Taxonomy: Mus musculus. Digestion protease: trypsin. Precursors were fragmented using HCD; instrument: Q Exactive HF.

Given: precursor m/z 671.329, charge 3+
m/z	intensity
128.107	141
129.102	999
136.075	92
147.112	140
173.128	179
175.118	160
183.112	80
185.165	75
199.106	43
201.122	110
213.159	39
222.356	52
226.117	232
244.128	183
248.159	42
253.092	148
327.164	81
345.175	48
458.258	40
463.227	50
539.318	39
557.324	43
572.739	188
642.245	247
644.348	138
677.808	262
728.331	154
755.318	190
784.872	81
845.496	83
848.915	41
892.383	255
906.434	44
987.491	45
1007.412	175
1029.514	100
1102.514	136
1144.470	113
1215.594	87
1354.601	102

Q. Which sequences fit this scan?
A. VTDKLTPIHDHIFC(+57.02)C(+57.02)R
P(correct): 99%
Not ruled out: nothing close

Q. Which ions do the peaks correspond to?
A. y10++ = 677.81; y6 = 892.38; y4 = 642.25; y5 = 755.32; y8++ = 572.74; DK internal = 244.13; a2 = 173.13; y7 = 1007.41; y1 = 175.12; y11++ = 728.33; HD internal = 253.09; y8 = 1144.47; b2 = 201.12; y10 = 1354.60; y12++ = 784.87; TDK-H2O internal = 327.16; b2-H2O = 183.11; PIHD internal = 463.23; TDK internal = 345.18; y14++ = 906.43; TP internal = 199.11; b5 = 557.32; y13++ = 848.92; TDKL internal = 458.26; b5-H2O = 539.32

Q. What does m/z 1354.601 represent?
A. Peak m/z 1354.601 -> y10: the last 10 residues (PIHDHIFCCR), charge 1+.